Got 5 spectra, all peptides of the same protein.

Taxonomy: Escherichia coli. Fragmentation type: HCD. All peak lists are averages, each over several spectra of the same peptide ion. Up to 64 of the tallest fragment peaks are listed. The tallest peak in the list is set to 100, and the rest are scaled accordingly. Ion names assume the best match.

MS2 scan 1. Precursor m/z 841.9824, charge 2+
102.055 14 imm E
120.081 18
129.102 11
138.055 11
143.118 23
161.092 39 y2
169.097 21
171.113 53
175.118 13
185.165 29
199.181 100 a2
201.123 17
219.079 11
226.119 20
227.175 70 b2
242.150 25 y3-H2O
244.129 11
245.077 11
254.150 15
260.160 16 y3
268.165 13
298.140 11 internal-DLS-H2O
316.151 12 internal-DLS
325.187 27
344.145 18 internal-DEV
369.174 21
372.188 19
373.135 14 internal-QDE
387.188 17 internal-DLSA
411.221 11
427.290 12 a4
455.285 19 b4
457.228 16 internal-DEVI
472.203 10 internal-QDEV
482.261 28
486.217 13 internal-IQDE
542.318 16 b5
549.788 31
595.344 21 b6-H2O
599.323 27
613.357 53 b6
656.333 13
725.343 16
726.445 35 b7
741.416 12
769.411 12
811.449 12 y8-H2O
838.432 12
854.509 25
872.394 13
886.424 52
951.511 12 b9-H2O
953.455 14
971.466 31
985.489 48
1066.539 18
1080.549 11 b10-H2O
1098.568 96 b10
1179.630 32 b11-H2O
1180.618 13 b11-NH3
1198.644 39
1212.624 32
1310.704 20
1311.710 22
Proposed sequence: IIDLSAIQDEVILVAA
Posterior probability: 99%
Could also be: -

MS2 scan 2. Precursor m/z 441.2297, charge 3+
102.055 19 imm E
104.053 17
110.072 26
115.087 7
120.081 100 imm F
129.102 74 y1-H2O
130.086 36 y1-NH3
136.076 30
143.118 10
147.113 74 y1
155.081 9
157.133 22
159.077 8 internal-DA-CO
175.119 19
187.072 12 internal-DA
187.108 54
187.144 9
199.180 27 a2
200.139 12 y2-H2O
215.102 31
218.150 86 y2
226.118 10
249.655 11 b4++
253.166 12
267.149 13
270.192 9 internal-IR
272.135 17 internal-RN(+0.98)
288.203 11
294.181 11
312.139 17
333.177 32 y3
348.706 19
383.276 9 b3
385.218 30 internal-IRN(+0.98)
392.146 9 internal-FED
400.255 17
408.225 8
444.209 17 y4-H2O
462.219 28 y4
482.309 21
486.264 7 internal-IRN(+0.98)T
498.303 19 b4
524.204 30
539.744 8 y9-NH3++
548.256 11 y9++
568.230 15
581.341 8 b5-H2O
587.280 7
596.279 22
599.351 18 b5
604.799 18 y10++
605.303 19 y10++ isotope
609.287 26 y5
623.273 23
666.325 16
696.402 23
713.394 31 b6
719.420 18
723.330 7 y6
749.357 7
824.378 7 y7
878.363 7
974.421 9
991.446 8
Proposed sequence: IIRN(+0.98)TNFEDAK
Posterior probability: 99%
Could also be: -

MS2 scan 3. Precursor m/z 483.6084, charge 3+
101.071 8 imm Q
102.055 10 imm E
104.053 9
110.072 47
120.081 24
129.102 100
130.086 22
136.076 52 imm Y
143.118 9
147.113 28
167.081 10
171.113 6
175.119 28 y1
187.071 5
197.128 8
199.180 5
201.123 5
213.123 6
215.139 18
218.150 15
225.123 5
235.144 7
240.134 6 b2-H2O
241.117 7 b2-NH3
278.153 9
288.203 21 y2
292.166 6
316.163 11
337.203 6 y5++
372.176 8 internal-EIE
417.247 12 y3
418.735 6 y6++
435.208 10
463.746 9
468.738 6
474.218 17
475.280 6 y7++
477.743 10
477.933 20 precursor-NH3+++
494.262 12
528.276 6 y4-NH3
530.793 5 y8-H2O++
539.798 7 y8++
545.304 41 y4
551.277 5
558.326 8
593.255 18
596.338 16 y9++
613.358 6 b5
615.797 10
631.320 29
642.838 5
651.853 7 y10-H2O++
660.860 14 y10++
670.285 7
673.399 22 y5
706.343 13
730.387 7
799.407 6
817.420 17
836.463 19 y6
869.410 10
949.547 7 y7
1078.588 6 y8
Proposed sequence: KEIEIYKQELR
Posterior probability: 99%
Could also be: -

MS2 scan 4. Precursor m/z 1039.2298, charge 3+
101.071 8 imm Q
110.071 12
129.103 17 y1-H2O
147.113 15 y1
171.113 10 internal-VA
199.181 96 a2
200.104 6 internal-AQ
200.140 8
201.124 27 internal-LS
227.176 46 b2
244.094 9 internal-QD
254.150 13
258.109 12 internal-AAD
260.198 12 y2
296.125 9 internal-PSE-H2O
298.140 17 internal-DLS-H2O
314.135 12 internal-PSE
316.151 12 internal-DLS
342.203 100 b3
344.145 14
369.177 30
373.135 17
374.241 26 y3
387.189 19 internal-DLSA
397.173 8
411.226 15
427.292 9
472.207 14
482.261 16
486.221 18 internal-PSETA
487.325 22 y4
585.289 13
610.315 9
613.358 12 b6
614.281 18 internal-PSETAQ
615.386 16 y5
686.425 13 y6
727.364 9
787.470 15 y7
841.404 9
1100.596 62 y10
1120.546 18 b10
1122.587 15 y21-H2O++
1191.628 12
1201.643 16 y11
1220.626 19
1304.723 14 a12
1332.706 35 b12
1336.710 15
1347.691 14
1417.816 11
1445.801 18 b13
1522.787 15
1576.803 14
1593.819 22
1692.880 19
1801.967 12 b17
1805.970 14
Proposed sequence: IIDLSAIQDEVILVAADLTPSETAQLNLK, carrying a sodium ion in place of a proton (+21.982 Da) at an undetermined site
Posterior probability: 99%
Could also be: -

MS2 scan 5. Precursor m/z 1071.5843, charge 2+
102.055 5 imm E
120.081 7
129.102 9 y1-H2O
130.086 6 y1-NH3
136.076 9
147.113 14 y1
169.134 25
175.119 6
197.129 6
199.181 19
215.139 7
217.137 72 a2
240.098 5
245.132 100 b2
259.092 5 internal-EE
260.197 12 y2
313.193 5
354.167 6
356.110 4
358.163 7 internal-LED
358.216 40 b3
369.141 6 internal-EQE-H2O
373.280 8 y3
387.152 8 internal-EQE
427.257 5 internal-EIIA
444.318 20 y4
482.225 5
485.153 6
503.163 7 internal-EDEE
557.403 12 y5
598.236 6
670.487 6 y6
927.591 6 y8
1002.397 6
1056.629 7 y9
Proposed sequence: IMLLEDEELEQEIIALIK
Posterior probability: 99%
Could also be: -

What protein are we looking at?
Phosphoenolpyruvate-protein phosphotransferase (ptsI, P08839).

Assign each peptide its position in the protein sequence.
IMLLEDEELEQEIIALIK (77-94), IIDLSAIQDEVILVAA (146-161), IIDLSAIQDEVILVAADLTPSETAQLNLK (146-174), KEIEIYKQELR (404-414), IIRNTNFEDAK (536-546).

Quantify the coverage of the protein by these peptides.
Of 575 residues, they cover 69 (12%).